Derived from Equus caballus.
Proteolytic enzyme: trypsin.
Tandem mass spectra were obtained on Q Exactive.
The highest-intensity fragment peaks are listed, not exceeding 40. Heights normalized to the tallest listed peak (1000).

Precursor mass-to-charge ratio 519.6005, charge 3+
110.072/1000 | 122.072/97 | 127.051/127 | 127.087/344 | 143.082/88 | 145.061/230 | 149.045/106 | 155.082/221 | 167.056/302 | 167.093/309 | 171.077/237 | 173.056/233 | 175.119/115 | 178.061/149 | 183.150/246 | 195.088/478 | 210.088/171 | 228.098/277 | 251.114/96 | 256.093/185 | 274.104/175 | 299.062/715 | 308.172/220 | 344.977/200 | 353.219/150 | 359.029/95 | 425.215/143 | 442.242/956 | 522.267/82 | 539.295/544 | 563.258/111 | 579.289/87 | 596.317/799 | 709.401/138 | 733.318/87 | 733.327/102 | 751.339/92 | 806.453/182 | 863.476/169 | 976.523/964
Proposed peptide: DGTLGHP[Oxidation]GPIGPP[Oxidation]GPR
Match probability: 70%
Neutral mass: 1555.780 Da
Fragment annotation:
110.072/1000 [imm. H] | 122.072/97 [n/a] | 127.051/127 [n/a] | 127.087/344 [int(GP-CO)] | 143.082/88 [int(P[Oxidation]G-CO)] | 145.061/230 [a(2)+] | 149.045/106 [n/a] | 155.082/221 [int(GP)] | 167.056/302 [n/a] | 167.093/309 [int(GH-CO)] | 171.077/237 [int(P[Oxidation]G)] | 173.056/233 [b(2)+] | 175.119/115 [y(1)+] | 178.061/149 [n/a] | 183.150/246 [n/a] | 195.088/478 [int(GH)] | 210.088/171 [n/a] | 228.098/277 [n/a] | 251.114/96 [int(HP[Oxidation])] | 256.093/185 [b(3)-H2O+] | 274.104/175 [b(3)+] | 299.062/715 [n/a] | 308.172/220 [int(LGH)] | 344.977/200 [n/a] | 353.219/150 [n/a] | 359.029/95 [n/a] | 425.215/143 [y(4)-NH3+] | 442.242/956 [y(4)+] | 522.267/82 [y(5)-NH3+] | 539.295/544 [y(5)+] | 563.258/111 [b(6)-H2O+] | 579.289/87 [y(6)-NH3+] | 596.317/799 [y(6)+] | 709.401/138 [y(7)+] | 733.318/87 [n/a] | 733.327/102 [b(8)-H2O+] | 751.339/92 [b(8)+] | 806.453/182 [y(8)+] | 863.476/169 [y(9)+] | 976.523/964 [y(10)+]